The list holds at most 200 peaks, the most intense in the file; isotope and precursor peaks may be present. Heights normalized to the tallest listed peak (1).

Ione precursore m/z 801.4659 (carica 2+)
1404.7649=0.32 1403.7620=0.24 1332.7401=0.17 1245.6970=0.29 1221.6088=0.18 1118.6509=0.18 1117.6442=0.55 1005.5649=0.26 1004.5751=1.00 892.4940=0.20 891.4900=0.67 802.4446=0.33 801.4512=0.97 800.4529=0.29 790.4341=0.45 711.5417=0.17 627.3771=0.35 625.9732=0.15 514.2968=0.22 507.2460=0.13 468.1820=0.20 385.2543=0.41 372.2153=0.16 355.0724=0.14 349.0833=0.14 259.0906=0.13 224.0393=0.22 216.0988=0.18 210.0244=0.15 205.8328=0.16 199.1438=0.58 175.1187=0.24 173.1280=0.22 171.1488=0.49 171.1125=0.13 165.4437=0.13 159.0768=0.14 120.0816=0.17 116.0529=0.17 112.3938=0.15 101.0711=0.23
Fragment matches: y1 +R (175.1187), y3 +PL (385.2543), y4 +E (514.2968), y5 +I (627.3771), y6 +Y (790.4341), y7 +T (891.4900), y8 +L (1004.5751), y9 +L (1117.6442), y10 +Q (1245.6970), y11 +S (1332.7401), y12 +A (1403.7620), b2 +VV (199.1438), a2 (171.1488), AS internal (159.0768), VA internal (171.1125), SQ internal (216.0988), imm. Q (101.0711), y7 13C (892.4940), y9 13C (1118.6509), y12 13C (1404.7649)
Likeliest peptide: VVASQLLTYIEPLR - secure, 99%
Modified residues: none
Molecular formula: C74H124N18O21
Intensity explained: 60%
Bond coverage: 11 of 13
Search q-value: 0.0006
Residues whose order the peaks leave open: P12-L13

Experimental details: The proteins had been digested by trypsin. Spectra from Q Exactive HF.